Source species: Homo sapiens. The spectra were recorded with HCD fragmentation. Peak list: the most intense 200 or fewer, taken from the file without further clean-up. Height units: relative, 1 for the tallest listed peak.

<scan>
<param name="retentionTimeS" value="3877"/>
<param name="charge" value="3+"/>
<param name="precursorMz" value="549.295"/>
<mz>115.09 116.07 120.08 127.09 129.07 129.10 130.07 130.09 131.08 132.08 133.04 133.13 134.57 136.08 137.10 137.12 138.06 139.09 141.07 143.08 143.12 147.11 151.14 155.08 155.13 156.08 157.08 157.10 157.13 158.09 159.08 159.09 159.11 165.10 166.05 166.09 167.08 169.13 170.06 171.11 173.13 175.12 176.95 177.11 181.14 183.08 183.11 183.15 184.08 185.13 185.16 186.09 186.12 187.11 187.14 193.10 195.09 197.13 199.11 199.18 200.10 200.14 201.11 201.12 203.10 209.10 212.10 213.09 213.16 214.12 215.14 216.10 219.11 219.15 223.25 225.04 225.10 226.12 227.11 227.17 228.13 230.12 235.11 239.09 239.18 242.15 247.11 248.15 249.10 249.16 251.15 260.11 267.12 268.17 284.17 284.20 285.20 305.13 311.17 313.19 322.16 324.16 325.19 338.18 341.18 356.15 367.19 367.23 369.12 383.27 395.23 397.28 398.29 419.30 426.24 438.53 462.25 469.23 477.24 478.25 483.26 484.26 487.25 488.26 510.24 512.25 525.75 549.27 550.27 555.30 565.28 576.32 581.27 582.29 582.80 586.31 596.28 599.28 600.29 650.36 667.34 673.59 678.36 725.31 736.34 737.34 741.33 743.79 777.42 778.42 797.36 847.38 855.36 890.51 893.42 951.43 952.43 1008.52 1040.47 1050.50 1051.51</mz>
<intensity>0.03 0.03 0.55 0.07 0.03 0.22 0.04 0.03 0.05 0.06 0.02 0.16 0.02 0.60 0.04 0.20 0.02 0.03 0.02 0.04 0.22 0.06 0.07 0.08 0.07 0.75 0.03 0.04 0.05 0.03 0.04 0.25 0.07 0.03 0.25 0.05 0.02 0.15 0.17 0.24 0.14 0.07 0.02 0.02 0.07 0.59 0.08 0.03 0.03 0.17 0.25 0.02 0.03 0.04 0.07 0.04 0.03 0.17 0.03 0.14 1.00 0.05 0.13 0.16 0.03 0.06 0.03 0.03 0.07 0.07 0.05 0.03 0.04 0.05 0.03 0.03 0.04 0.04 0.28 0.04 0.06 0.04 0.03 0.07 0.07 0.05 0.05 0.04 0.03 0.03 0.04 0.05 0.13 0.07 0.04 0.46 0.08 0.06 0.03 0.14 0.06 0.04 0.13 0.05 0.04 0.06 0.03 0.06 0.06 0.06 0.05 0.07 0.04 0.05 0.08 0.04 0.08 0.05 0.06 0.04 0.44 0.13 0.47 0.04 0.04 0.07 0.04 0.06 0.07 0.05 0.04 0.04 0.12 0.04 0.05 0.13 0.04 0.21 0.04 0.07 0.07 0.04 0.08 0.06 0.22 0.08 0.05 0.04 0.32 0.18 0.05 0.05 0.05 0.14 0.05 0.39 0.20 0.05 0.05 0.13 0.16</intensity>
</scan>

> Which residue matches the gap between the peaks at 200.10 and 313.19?
The distance between the peaks is 113.09, which fits the residue mass of leucine or isoleucine (L/I), 113.08.

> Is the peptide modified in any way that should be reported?
No.

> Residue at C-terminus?
Histidine [H].

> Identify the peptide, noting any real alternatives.
AQLGILVSQHSGVEAH (firm)

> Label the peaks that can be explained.
b(2) 200.10
y(1) 156.08
b(2)-NH3 183.08
LGI internal 284.20
y(9) 951.43
y(2) 227.11
y(7) 736.34
y(6) 599.28
y(10) 13C 1051.51
b(3) 313.19
y(10) 1050.50
b(2) 13C 201.11
y(6)-H2O 581.27
LGI internal 13C 285.20
y(7) 13C 737.34
y(5) 512.25
y(13)²⁺ 667.34
LGIL internal 397.28
y(3) 356.15
y(2)-H2O 209.10
GILV internal 383.27
y(8)-NH3 847.38
y(11)²⁺ 582.29
y(4)-H2O²⁺ 219.11
y(10)²⁺ 525.75
y(6) 13C 600.29
y(1) 13C 157.08
b(2)-NH3 13C 184.08

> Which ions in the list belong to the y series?
y1, y2, y3, y5, y6, y7, y9, y10, y11 and y13.